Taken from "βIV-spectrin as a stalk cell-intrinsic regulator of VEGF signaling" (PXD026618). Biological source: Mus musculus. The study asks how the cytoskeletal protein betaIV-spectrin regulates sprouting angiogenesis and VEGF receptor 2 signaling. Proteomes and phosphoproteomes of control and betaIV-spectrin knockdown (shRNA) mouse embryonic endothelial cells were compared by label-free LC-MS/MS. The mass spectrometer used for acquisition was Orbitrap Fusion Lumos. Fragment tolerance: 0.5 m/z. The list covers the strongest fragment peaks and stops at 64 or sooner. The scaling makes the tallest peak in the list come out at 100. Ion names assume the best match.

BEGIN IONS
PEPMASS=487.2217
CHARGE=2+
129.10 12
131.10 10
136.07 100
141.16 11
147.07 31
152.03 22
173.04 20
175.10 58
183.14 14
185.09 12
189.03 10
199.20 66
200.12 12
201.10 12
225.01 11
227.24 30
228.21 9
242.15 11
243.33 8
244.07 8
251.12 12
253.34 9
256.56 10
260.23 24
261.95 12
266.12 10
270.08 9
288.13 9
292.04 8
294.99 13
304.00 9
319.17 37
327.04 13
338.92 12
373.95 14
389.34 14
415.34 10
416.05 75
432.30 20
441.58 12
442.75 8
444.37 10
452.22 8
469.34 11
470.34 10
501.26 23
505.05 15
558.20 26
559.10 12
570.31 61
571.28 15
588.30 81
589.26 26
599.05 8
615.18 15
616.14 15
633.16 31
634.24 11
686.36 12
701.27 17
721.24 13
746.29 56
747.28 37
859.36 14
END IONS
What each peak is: y3 = 319.17; y4 = 432.30; y6 = 686.36; b3 = 288.13; y5-H3PO4 = 501.26; y6-H3PO4 = 588.30; b3-H2O = 270.08; a2 = 147.07; a3 = 260.23; y1 or b2 = 175.10; b8-H3PO4 or y7-H3PO4 = 701.27; y6-H3PO4+i = 589.26
ID: SSISS[Phospho]ISGR 0.95
Mods: phosphorylation on S5
Chemical formula: C35H65N12O18P
Theoretical neutral mass: 972.4277 Da
Intensity explained: 26%
Protein match: Pleckstrin homology-like domain family B member 2 (Phldb2, Q8K1N2)
Residues: 410-418
Measured neutral mass: 972.429 Da